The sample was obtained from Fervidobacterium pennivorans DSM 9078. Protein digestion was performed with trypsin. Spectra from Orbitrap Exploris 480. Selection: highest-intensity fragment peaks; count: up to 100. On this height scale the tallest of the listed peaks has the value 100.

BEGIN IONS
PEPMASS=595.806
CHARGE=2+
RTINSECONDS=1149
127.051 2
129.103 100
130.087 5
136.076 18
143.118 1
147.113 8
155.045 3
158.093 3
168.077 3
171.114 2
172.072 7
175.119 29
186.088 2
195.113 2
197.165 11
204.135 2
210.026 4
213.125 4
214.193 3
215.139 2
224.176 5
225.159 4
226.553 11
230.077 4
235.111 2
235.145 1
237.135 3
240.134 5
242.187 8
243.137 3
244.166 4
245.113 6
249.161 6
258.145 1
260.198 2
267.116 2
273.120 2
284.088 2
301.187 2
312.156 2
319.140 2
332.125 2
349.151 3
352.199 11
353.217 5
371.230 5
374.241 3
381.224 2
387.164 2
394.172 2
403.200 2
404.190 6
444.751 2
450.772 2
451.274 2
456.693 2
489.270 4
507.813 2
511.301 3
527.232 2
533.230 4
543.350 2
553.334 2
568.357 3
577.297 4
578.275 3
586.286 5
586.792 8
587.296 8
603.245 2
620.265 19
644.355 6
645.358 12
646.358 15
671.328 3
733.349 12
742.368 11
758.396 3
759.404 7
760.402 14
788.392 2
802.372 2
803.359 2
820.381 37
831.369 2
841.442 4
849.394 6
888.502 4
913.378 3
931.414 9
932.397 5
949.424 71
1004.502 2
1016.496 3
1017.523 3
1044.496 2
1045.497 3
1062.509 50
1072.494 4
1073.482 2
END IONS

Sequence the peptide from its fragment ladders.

Precursor m/z 595.806, charge 2+, neutral mass 1189.597 Da.

The y-ion series, read from the C-terminus, with a start of 19.018 (water plus a proton):
y1 175.119: +156.101 = R
y3 404.190: +229.071 = a gap that fits D + N (order open)
y4 533.230: +129.040 = E
y5 620.265: +87.035 = S
y6 733.349: +113.084 = L/I
y7 820.381: +87.032 = S
y8 949.424: +129.043 = E
y9 1062.509: +113.085 = L/I
The whole peptide (MH+) lies 128.10 above the last y ion, matching K

For the b series, read from the N-terminus and start from a proton (1.007):
b2 242.187: +241.180 = a gap that fits K + L/I (order open)
b3 371.230: +129.043 = E
b 1016.496: +645.266 = a stretch that the mass alone does not identify
From the end of the b ladder to the whole peptide (MH+, less water): 156.10 = R

Sequence with mass gaps: KLESLSE[229.071 Da]R. Each L may be isoleucine.

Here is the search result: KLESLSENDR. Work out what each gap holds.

- ND: calculated 229.070, observed 229.071
The whole peptide comes to 1189.594 Da, against 1189.597 measured.

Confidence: 0.99
Annotation: 175.119 [y1 +R]; 404.190 [y3 +ND]; 533.230 [y4 +E]; 620.265 [y5 +S]; 733.349 [y6 +L]; 820.381 [y7 +S]; 949.424 [y8 +E]; 1062.509 [y9 +L]; 242.187 [b2 +KL]; 371.230 [b3 +E]; 1016.496 [b9]; 158.093 [y1-NH3]; 273.120 [y2-NH3]; 387.164 [y3-NH3]; 802.372 [y7-H2O]; 803.359 [y7-NH3]; 931.414 [y8-H2O]; 932.397 [y8-NH3]; 1044.496 [y9-H2O]; 224.176 [b2-H2O]; 225.159 [b2-NH3]; 353.217 [b3-H2O]; 553.334 [b5-H2O]; 214.193 [a2]; 587.296 [parent-NH3++]; 230.077 [internal ND]; 1045.497 [y9-H2O iso1]